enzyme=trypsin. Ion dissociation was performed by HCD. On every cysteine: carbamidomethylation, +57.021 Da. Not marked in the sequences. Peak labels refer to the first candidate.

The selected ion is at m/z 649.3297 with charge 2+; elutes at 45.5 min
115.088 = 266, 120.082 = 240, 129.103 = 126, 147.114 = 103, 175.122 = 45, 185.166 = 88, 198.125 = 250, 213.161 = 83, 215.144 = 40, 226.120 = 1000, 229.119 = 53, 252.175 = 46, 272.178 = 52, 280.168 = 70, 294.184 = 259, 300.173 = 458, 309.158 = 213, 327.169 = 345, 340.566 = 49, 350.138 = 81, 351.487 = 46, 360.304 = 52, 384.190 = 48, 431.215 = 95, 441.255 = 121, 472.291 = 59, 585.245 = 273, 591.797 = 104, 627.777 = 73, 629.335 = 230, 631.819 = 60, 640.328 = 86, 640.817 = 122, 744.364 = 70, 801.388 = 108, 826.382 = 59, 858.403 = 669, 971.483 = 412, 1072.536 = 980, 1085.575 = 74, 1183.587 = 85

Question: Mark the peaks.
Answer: 147.11 is y1 +K | 294.18 is y2 +F | 441.26 is y3 +F | 629.34 is y5 +ST | 744.36 is y6 +D | 801.39 is y7 +G | 858.40 is y8 +G | 971.48 is y9 +L | 1072.54 is y10 +T | 226.12 is b2 +PQ | 327.17 is b3 +T | 129.10 is y1-H2O | 1183.59 is y11-NH3 | 591.80 is y11-H2O(2+) | 309.16 is b3-H2O | 198.13 is a2 | 640.33 is p-H2O(2+) | 640.82 is p-NH3(2+) | 120.08 is F immonium

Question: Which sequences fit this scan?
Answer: PQTLGGDSTFFK - 99%

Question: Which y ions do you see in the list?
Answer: y1, y2, y3, y5, y6, y7, y8, y9 and y10.

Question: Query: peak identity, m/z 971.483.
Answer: The peak at m/z 971.483 is y9: the last 9 residues (LGGDSTFFK), charge 1+.

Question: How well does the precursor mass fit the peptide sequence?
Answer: m/z calculated: 649.3248. Resulting error: +7.6 ppm.